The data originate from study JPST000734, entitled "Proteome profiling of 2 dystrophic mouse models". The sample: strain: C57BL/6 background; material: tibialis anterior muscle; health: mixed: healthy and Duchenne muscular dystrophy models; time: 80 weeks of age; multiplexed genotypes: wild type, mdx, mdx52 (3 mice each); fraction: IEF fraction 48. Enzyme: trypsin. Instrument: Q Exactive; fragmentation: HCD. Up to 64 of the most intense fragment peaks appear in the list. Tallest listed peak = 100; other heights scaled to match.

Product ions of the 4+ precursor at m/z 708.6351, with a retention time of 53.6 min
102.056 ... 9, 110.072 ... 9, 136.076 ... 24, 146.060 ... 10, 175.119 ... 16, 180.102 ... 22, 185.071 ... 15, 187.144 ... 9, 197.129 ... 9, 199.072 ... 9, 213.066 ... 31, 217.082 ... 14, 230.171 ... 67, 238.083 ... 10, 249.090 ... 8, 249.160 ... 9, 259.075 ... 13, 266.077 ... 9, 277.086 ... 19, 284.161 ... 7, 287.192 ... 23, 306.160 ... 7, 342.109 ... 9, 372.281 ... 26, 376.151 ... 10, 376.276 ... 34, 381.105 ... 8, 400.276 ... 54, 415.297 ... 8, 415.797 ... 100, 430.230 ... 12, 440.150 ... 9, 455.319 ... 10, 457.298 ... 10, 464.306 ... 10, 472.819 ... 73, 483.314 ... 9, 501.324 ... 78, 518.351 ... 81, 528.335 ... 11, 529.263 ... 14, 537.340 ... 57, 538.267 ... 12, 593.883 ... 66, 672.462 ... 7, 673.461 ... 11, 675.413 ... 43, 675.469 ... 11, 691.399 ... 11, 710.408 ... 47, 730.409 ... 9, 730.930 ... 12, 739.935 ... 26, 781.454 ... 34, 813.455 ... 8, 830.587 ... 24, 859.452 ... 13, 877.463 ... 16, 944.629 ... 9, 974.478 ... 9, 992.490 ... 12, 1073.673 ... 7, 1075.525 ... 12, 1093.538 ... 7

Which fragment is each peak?
y3²⁺	415.797
b3	501.324
y4²⁺	472.819
whole tag	230.171
y6²⁺	593.883
y5²⁺	537.340
b2	400.276
y7²⁺	675.413
y1	376.276
y9-CH4SO²⁺	781.454
a2	372.281
y8²⁺	739.935
y3	830.587
imm(Y)	136.076
b1	287.192
internal M(+15.99)E	277.086
b6	877.463
internal DT	217.082
internal M(+15.99)E-H2O	259.075
b6-H2O	859.452
b7	992.490
y8-H2O²⁺	730.930
b8-H2O	1075.525
y5-H2O²⁺	528.335
b4	691.399
y4-NH3²⁺	464.306
internal PK(+229.16)	455.319
b3-H2O	483.314
internal M(+15.99)EY	440.150
b7-H2O	974.478
internal DT-H2O	199.072
imm(E)	102.056
y4	944.629
b5-H2O	730.409
y9²⁺	813.455
internal M(+15.99)E-CO	249.090
y5	1073.673
b8	1093.538

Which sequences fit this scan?
(+229.16)-GITW(+3.99)GEDTLM(+15.99)EYLENPK(+229.16)K(+229.16), 0.90

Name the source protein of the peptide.
Cytochrome c, somatic (Cycs, P62897), residues 57 to 74.

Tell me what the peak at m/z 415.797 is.
mz=415.797; ion=y3²⁺; description=the last 3 residues (PKK), charge 2+

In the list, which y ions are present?
y1, y3, y4, y5, y6, y7, y8 and y9.